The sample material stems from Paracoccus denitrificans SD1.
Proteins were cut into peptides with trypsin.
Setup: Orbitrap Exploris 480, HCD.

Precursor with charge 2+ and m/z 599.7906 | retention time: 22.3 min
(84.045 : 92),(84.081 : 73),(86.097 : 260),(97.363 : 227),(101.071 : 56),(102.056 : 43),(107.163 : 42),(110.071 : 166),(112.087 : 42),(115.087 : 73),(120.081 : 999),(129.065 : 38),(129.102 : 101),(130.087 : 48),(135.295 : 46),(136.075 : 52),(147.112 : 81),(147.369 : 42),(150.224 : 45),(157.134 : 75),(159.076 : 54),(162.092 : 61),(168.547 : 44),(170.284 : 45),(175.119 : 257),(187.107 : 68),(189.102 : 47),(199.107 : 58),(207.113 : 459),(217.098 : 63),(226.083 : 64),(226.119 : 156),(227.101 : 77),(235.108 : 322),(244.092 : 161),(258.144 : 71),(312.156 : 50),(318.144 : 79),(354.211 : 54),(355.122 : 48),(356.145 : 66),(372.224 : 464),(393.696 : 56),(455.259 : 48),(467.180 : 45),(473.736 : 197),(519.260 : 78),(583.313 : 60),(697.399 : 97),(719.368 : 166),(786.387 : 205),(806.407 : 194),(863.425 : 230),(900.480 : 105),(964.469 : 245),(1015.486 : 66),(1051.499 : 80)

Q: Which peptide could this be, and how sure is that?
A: FSTGSSIM[+15.9949]PQK
Match confidence: 0.99

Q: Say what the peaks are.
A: 120.081 (immonium F); 372.224 (y3); 207.113 (a2); 235.108 (b2); 86.097 (immonium L/I); 964.469 (y9); 863.425 (y8); 473.736 (y9-18^2); 806.407 (y7); 719.368 (y6); 226.119 (int. PQ); 900.480 (y9-64); 129.102 (y1-18); 84.045 (immonium Q-17); 147.112 (y1); 1051.499 (y10); 318.144 (b3-18); 519.260 (y4); 84.081 (immonium K-17); 258.144 (y2-17); 217.098 (b2-18); 101.071 (immonium Q); 159.076 (int. TG); 354.211 (y3-18); 130.087 (y1-17); 455.259 (y4-64)

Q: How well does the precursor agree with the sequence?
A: The computed m/z is 599.7923; the error is therefore -2.8 ppm.

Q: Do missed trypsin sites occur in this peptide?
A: No site was missed.

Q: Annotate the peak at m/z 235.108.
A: Assignment for m/z 235.108: b2, i.e. the first 2 residues (FS), charge 1+.